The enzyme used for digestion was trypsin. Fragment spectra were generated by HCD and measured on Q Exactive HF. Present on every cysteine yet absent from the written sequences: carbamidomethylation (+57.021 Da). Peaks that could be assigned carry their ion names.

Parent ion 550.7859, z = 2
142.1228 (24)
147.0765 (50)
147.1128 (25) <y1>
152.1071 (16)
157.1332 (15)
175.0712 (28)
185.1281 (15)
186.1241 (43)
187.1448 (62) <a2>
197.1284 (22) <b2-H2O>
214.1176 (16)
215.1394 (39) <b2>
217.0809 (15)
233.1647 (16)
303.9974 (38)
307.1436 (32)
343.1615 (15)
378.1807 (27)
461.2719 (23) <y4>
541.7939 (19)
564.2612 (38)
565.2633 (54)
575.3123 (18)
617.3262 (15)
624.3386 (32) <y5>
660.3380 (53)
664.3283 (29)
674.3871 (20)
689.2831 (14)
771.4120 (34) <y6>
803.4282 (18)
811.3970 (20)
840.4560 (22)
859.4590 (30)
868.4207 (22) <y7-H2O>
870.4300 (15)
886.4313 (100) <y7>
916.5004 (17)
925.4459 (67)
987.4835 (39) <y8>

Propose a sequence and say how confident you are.
LTDFYSNIK [99%]

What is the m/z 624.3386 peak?
The ion observed at m/z 624.3386 is y5. It represents the last 5 residues (YSNIK), charge 1+.

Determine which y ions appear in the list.
y1, y4, y5, y6, y7 and y8.

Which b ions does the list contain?
b2.

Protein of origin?
Lymphocyte cytosolic protein 1 (LCP1, A0A3Q1LSN0), residues 295 to 303.